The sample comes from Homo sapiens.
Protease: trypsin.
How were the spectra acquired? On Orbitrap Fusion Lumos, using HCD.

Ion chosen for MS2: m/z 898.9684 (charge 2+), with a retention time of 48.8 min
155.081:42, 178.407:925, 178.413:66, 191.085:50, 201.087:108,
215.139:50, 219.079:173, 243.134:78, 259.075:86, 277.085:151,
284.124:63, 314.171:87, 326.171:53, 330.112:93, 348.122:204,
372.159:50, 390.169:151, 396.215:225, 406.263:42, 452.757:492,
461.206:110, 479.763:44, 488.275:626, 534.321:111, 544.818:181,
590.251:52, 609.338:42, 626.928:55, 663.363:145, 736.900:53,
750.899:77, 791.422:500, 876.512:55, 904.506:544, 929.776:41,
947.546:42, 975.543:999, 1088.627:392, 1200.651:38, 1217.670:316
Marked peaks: int. M[Oxidation]A-CO = 191.085; int. AE = 201.087; y2-H2O+ = 215.139; int. M[Oxidation]A = 219.079; int. LE = 243.134; int. EM[Oxidation]-H2O = 259.075; int. EM[Oxidation] = 277.085; int. ALE = 314.171; int. EM[Oxidation]A-H2O = 330.112; int. EM[Oxidation]A = 348.122; int. LEM[Oxidation]-H2O = 372.159; int. LEM[Oxidation] = 390.169; b1+ = 406.263; int. ALEM[Oxidation] = 461.206; b2+ = 534.321; b3+ = 663.363; b4+ = 791.422; a5+ = 876.512; b5+ = 904.506; a6+ = 947.546; b6+ = 975.543; b7+ = 1088.627; b8-NH3+ = 1200.651; b8+ = 1217.670
Peptide: [TMTpro]-TQEQLALEM[Oxidation]AELT - high, 99%
Modifications: a TMTpro tag on the N-terminus and oxidation on M9; Theoretical neutral mass: 1795.9198 Da; Share of listed intensity explained: 60%; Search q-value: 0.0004; Protein: Moesin (MSN, P26038); Location: 413-425; Organism: Homo sapiens; Observed mass: 1795.922 Da